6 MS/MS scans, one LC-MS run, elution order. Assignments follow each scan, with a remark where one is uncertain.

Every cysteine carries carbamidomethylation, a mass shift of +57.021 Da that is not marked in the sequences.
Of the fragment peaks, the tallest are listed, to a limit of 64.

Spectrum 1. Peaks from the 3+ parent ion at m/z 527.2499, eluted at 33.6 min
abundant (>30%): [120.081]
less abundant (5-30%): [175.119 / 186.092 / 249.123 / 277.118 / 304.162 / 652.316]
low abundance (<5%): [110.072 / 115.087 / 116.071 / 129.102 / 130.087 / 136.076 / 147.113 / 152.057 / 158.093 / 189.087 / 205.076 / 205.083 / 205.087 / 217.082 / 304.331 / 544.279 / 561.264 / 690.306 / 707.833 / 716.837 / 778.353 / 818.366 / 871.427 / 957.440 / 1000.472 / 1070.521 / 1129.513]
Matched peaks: 175.119 -> y1, 304.162 -> y2, 561.264 -> y4, 690.306 -> y5, 818.366 -> y6, 544.279 -> y8++, 652.316 -> y10++, 716.837 -> y11++, 277.118 -> b2, 158.093 -> y1-NH3, 957.440 -> y7-NH3, 1070.521 -> y8-NH3, 707.833 -> y11-H2O++, 249.123 -> a2, 189.087 -> int ES-CO, 217.082 -> int ES, 120.081 -> imm F
Leading candidate: FESEIRQEQEER
Confidence: very high
Calculated monoisotopic mass: 1578.7274 Da | Error: +0.3 ppm | Share of listed intensity explained: 82% | Bond coverage: 8 of 11 | Observed mass: 1578.728 Da

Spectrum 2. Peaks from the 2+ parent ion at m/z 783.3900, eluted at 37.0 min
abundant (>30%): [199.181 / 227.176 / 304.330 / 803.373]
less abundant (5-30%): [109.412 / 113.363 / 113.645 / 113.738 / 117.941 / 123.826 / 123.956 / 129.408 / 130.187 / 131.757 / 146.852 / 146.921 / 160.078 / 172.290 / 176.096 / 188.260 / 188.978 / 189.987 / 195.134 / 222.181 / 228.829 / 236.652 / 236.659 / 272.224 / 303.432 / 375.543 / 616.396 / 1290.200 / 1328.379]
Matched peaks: 803.373 -> y7, 227.176 -> b2, 199.181 -> a2
Leading candidate: ILVQDGHPGENVCK
Confidence: low
Observed mass: 1564.765 Da

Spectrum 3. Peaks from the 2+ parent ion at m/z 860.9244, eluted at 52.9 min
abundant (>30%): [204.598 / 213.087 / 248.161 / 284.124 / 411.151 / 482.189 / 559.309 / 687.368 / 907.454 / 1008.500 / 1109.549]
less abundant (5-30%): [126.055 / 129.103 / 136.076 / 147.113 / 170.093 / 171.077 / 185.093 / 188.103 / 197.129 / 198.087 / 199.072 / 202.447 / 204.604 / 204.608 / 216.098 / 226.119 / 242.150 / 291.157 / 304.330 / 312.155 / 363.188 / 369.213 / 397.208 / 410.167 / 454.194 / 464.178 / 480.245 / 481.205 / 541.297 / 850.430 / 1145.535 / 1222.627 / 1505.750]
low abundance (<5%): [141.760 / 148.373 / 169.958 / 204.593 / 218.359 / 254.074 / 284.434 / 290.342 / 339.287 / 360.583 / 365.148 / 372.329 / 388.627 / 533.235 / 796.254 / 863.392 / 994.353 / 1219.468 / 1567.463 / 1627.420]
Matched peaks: 147.113 -> y1, 248.161 -> y2, 363.188 -> y3, 559.309 -> y5, 687.368 -> y7, 850.430 -> y8, 907.454 -> y9, 1008.500 -> y10, 1109.549 -> y11, 1222.627 -> y12, 1505.750 -> y15, 216.098 -> b2, 129.103 -> y1-H2O, 541.297 -> y5-H2O, 198.087 -> b2-H2O, 199.072 -> b2-NH3, 410.167 -> b4-H2O, 411.151 -> b4-NH3, 481.205 -> b5-H2O, 482.189 -> b5-NH3, 188.103 -> a2, 185.093 -> int SP, 197.129 -> int PV, 213.087 -> int PD, 226.119 -> int GAP, 284.124 -> int PDA, 312.155 -> int PVD, 397.208 -> int PDAL, 136.076 -> imm Y
Leading candidate: QSPDALTTGYGAPVDTK
Confidence: very high
Calculated monoisotopic mass: 1719.8315 Da | Error: +1.6 ppm | Share of listed intensity explained: 73% | Bond coverage: 11 of 16 | Observed mass: 1719.834 Da

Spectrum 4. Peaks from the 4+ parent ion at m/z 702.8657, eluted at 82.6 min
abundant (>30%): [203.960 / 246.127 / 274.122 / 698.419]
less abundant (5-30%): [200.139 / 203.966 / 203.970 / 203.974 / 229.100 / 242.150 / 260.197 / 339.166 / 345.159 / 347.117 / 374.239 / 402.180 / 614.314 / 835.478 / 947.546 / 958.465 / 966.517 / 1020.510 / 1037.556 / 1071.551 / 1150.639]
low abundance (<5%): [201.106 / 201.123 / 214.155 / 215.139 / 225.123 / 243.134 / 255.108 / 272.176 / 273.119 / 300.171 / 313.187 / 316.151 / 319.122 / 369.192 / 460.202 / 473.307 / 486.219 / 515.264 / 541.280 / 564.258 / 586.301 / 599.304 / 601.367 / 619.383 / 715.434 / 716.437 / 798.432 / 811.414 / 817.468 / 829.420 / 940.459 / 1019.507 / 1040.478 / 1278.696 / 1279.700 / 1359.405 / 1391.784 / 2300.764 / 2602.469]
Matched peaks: 260.197 -> y2, 374.239 -> y3, 473.307 -> y4, 601.367 -> y5, 698.419 -> y6, 835.478 -> y7, 966.517 -> y8, 1037.556 -> y9, 1150.639 -> y10, 1278.696 -> y11, 1391.784 -> y12, 274.122 -> b2, 345.159 -> b3, 829.420 -> b8, 958.465 -> b9, 1071.551 -> b10, 811.414 -> b8-H2O, 940.459 -> b9-H2O, 246.127 -> a2, 200.139 -> int AK, 214.155 -> int IQ-CO, 215.139 -> int EL-CO, 225.123 -> int EL-H2O, 242.150 -> int IQ, 243.134 -> int EL, 272.176 -> int LW-CO, 300.171 -> int LW, 313.187 -> int QLA, 319.122 -> int WC-CO, 347.117 -> int WC, 402.180 -> int CIQ, 460.202 -> int LWC, 486.219 -> int PTGTE, 515.264 -> int CIQL, 599.304 -> int PTGTEL, 1279.700 -> y11 M+1
Leading candidate: CIAKPTGTELWCIQLAMHPQVNLK
Confidence: very high
Calculated monoisotopic mass: 2807.4285 Da | Error: +1.9 ppm | Share of listed intensity explained: 74% | Bond coverage: 16 of 23 | Observed mass: 2807.434 Da

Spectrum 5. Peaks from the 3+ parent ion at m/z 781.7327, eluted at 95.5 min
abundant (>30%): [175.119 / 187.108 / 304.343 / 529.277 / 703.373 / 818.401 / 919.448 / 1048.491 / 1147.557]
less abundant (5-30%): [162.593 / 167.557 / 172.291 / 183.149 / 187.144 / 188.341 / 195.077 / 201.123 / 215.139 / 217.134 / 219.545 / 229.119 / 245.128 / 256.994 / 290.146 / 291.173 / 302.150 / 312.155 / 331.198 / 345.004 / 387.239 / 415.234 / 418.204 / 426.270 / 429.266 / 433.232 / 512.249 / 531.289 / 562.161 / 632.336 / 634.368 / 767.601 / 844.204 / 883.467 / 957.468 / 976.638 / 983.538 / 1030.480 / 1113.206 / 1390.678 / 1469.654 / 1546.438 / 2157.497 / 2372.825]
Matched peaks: 175.119 -> y1, 290.146 -> y2, 418.204 -> y3, 531.289 -> y4, 632.336 -> y5, 703.373 -> y6, 818.401 -> y7, 919.448 -> y8, 1048.491 -> y9, 1147.557 -> y10, 1390.678 -> y13, 312.155 -> b3, 1030.480 -> y9-H2O, 187.108 -> a2, 187.144 -> int TL-CO, 201.123 -> int IS, 215.139 -> int TL, 217.134 -> int PF-CO, 229.119 -> int VE, 245.128 -> int PF, 302.150 -> int PFG, 415.234 -> int PFGI, 529.277 -> int PFGIN
Leading candidate: DVPFGINPISGVVETDATLQDR
Confidence: very high
Calculated monoisotopic mass: 2342.1754 Da | Error: +0.4 ppm | Share of listed intensity explained: 64% | Bond coverage: 12 of 21 | Observed mass: 2342.176 Da

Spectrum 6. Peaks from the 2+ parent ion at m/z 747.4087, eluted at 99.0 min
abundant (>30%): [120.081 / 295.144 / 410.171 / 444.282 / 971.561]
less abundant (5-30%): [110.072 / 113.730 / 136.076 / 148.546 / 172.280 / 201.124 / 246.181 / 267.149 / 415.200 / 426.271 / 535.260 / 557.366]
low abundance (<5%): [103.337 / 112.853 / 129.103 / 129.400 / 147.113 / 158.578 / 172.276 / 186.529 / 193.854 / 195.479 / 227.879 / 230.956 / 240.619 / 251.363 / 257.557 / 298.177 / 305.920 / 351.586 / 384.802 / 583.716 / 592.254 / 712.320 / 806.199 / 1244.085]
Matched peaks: 147.113 -> y1, 246.181 -> y2, 444.282 -> y4, 557.366 -> y5, 971.561 -> y9, 295.144 -> b2, 410.171 -> b3, 129.103 -> y1-H2O, 426.271 -> y4-H2O, 267.149 -> a2, 201.124 -> int TV, 298.177 -> int PTV, 415.200 -> int PMSV, 120.081 -> imm F
Leading candidate: FFDIPMSVLPTVK
Confidence: very high
Calculated monoisotopic mass: 1492.8000 Da | Error: +1.9 ppm | Share of listed intensity explained: 73% | Bond coverage: 7 of 12 | Observed mass: 1492.803 Da

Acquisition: Proteolysis: trypsin. The instrument in this experiment was Q Exactive.